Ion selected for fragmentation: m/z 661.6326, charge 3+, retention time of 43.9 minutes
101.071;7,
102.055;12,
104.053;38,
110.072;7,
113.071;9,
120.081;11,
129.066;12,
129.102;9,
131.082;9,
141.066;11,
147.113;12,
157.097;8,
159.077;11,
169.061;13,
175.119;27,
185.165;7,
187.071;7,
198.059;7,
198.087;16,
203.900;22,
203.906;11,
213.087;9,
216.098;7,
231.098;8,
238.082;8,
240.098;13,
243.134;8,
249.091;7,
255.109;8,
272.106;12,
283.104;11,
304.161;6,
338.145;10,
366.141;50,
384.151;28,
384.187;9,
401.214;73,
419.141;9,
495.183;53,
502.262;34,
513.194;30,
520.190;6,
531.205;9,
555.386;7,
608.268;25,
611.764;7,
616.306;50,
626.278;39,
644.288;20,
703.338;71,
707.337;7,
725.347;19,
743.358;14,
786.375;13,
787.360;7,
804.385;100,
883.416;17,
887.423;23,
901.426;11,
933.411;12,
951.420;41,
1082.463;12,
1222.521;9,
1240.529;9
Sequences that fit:
  EGGGTELVGTMM[Oxidation]TSNTPER (firm)
Modified residues: oxidation on M12 | Formula: C78H131N23O33S2 | Mass error: +1.9 ppm | From protein: Zinc finger protein 827 (ZNF827, Q17R98) | Position in protein: 491-509 | Organism: Homo sapiens | Order taken from the database: E1-G2, G3-E6, G9-T10
Ion assignments: a(1) 102.06 | immonium M 104.05 | int VG-CO 129.10 | int VG 157.10 | a(2) 159.08 | b(2)-H2O 169.06 | y(1) 175.12 | b(2) 187.07 | int TE-H2O 213.09 | a(3) 216.10 | int TE 231.10 | int EL 243.13 | int M[Oxidation]T 249.09 | b(4)-H2O 283.10 | y(2) 304.16 | b(5)-H2O 384.15 | y(3)-NH3 384.19 | y(3) 401.21 | y(4) 502.26 | b(6)-H2O 513.19 | b(6) 531.21 | y(11)-H2O²⁺ 611.76 | y(5) 616.31 | b(7)-H2O 626.28 | b(7) 644.29 | y(6) 703.34 | b(8)-H2O 725.35 | b(8) 743.36 | y(7)-H2O 786.38 | y(7)-NH3 787.36 | y(7) 804.39 | b(10)-H2O 883.42 | y(8)-CH4SO 887.42 | b(10) 901.43 | y(8)-H2O 933.41 | y(8) 951.42 | y(9) 1082.46 | y(11)-H2O 1222.52 | y(11) 1240.53

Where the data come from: The sample material stems from Homo sapiens. Experimental condition: strain: U2OS; material: cells; method: Q Exactive HF; fraction: F1. enzyme=trypsin. Fragmentation technique: HCD.